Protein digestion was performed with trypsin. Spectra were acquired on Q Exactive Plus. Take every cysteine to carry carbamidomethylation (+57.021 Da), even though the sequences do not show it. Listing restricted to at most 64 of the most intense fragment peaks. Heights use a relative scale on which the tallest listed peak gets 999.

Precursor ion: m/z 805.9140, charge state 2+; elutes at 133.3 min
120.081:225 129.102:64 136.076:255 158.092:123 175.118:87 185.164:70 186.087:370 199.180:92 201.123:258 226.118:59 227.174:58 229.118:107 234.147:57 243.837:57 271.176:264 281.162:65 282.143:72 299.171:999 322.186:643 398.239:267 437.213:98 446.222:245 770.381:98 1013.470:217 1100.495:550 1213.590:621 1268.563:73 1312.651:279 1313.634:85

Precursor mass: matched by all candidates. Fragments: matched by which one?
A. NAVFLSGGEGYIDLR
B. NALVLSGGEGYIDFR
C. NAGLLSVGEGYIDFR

Option: B; peptide: NALVLSGGEGYIDFR. b and y ions with a match: 2 for A, 11 for B and 5 for C.

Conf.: 0.99
Explained peaks:
immonium F: 120.081
immonium Y: 136.076
a2: 158.092
y1: 175.118
b2: 186.087
internal LS: 201.123
internal ID: 229.118
a3: 271.176
b3-18: 281.162
b3-17: 282.143
b3: 299.171
y2: 322.186
b4: 398.239
y3: 437.213
y6: 770.381
y9: 1013.470
y10: 1100.495
y11: 1213.590
y12: 1312.651